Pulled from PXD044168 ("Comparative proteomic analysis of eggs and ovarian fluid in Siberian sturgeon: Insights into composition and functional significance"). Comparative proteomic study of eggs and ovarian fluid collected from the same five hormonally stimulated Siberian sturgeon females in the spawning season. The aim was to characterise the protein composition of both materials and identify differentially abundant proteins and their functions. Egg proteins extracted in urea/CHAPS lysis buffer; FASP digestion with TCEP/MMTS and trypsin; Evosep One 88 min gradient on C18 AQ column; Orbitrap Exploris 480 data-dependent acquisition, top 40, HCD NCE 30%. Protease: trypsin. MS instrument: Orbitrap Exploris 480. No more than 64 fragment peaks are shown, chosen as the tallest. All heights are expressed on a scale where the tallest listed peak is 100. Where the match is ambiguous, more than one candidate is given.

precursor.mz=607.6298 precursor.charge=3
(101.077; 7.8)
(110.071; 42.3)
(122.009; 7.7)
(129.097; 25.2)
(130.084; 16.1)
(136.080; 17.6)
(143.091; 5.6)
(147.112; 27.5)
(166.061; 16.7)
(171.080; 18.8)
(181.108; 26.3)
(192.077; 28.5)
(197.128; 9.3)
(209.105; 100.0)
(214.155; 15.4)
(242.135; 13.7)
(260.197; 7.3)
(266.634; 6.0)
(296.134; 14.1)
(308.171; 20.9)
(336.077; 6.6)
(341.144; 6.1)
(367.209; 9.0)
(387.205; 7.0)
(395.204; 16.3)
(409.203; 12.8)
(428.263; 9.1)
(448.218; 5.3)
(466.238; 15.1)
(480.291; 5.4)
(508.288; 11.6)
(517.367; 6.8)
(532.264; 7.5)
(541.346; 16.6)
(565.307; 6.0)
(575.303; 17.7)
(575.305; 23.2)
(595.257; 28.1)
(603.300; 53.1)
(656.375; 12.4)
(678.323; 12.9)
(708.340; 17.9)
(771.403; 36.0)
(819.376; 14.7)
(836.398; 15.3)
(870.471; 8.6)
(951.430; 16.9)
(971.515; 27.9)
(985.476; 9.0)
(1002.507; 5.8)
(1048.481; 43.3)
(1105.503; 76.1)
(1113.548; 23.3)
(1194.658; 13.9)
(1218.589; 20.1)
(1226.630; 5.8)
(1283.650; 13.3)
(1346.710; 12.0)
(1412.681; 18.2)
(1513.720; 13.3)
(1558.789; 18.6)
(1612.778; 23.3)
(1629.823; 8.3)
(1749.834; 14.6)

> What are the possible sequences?
AHVTGHLGPDQLGEC[Methylthio]LK
Confidence: 99%

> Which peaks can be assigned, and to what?
110.071,H immonium
130.084,y1-NH3
147.112,y1
181.108,a2
209.105,b2
260.197,y2
296.134,internal TGH
308.171,b3
341.144,internal PDQ
387.205,b8^2
395.204,internal HVTG
466.238,b5
575.305,a6
595.257,y5
603.300,b6
678.323,y12^2
708.340,y6
819.376,y7-NH3
836.398,y7
870.471,b9
951.430,y8
985.476,b10
1048.481,y9
1105.503,y10
1113.548,b11
1218.589,y11
1226.630,b12
1283.650,b13
1412.681,b14
1513.720,y14
1612.778,y15
1749.834,y16

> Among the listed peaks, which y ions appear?
y1, y2, y5, y6, y7, y8, y9, y10, y11, y12, y14, y15 and y16.